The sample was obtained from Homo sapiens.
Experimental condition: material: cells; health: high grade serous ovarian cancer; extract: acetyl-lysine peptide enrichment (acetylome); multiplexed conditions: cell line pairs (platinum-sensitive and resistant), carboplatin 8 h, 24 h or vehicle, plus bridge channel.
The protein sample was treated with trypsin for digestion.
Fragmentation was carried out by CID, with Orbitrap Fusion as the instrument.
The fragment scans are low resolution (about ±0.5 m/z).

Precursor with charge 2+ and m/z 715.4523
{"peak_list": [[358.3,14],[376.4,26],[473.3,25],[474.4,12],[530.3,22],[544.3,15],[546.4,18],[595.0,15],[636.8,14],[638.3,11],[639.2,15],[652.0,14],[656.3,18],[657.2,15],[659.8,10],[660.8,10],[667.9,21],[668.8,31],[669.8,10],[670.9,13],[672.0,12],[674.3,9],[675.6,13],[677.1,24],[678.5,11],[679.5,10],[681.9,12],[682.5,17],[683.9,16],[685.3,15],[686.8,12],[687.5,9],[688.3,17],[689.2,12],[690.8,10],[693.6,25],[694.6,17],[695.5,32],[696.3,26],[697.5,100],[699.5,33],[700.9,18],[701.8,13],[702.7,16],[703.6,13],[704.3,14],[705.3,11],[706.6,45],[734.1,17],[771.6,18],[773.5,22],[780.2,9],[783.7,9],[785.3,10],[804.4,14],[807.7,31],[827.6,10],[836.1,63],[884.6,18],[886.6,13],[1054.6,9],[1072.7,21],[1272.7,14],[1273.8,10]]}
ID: [TMT6plex]-QWINLK[Acetyl]K[TMT6plex]
Estimated probability: 99%
Could also be: none
Calculated monoisotopic mass: 1428.8859 Da
Precursor mass error: +2.9 ppm
Intensity explained: 19%
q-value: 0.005
Protein: ERI1 exoribonuclease 3 (ERI3, O43414)
Marked peaks:
358.3,b1
376.4,y1
544.3,b2
546.4,y2
706.6,parent-H2O^2
771.6,b4
773.5,y4
884.6,b5
886.6,y5
1054.6,b6
1072.7,y6